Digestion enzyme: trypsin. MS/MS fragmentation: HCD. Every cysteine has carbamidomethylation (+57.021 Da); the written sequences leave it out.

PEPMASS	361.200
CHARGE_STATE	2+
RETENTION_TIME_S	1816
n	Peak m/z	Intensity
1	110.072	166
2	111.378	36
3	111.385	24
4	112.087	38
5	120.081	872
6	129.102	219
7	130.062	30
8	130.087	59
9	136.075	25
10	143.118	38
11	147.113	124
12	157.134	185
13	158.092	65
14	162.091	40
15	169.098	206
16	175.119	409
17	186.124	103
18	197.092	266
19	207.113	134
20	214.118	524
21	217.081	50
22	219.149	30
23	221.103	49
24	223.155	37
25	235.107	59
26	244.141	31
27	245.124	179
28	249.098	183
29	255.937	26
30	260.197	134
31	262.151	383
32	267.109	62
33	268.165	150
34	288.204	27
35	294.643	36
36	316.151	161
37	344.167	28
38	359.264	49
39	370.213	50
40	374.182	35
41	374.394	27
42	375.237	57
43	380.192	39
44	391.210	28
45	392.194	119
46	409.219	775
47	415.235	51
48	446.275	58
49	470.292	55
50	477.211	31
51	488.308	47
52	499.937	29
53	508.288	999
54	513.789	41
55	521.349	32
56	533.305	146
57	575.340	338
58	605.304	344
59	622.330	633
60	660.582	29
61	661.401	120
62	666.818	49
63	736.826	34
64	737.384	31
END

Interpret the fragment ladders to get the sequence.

For precursor m/z 361.200 and charge 2+: neutral mass 720.385 Da.

y ladder from the C-terminus, baseline water + proton = 19.018:
y1 175.119: +156.101 = R
y2 262.151: +87.032 = S
y3 409.219: +147.068 = F
y4 508.288: +99.069 = V
y5 622.330: +114.042 = N
MH+ exceeds the last y ion by 99.06, corresponding to V

matched_peptide = VNVFSR; calculated_mass = 720.392 Da.

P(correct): 90%
Matched peaks:
175.12: y1
262.15: y2
409.22: y3
508.29: y4
622.33: y5
214.12: b2
158.09: y1-NH3
244.14: y2-H2O
245.12: y2-NH3
391.21: y3-H2O
392.19: y3-NH3
605.30: y5-NH3
197.09: b2-NH3
186.12: a2
207.11: internal-FS-CO
235.11: internal-FS
112.09: R-NH3 immonium
120.08: F immonium